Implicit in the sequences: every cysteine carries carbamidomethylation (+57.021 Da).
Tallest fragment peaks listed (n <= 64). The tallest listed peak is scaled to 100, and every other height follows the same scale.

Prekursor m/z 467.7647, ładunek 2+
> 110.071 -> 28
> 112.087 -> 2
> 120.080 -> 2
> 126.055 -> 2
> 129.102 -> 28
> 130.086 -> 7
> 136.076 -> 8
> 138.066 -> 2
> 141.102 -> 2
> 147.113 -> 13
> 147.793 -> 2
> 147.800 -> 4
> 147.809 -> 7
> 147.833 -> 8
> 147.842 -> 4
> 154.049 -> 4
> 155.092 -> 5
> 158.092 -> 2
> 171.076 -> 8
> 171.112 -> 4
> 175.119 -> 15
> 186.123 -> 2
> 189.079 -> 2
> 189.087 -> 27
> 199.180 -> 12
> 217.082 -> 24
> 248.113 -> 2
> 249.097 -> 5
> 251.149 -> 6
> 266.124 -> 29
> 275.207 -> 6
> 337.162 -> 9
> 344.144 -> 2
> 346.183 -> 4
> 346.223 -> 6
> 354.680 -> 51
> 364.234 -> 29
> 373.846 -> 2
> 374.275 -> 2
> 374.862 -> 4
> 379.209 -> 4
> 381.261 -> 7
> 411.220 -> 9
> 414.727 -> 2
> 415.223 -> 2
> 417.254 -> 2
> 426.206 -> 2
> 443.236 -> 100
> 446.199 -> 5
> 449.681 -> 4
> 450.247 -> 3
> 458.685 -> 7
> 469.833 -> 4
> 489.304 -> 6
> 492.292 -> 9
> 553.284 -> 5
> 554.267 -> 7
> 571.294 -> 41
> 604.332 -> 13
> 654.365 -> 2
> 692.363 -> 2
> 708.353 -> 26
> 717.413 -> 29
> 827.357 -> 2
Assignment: LLHQPGGGR
Assignment confidence: 0.99
Alternatives: none
PTMs: none; Monoisotopic mass: 933.5144 Da; Explained intensity: 57%; Cleavages seen: 6 of 8; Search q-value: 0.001; Protein match: Dendrin (DDN, O94850); Protein positions: 519-527
Peak labels:
mz,ion
175.12,y1
346.18,y4
443.24,y5
571.29,y6
708.35,y7
354.68,y7(2+)
411.22,y8(2+)
364.23,b3
492.29,b4
158.09,y1-17
426.21,y5-17
554.27,y6-17
346.22,b3-18
199.18,a2
251.15,int(LH)
266.12,int(HQ)
379.21,int(LHQ)
110.07,H immonium
112.09,R-17 immonium

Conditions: Sample origin: Homo sapiens. Sample conditions: material: laser-microdissected glomeruli from FFPE kidney allograft biopsy. Proteins were cut into peptides with trypsin. MS instrument: Orbitrap Fusion Lumos.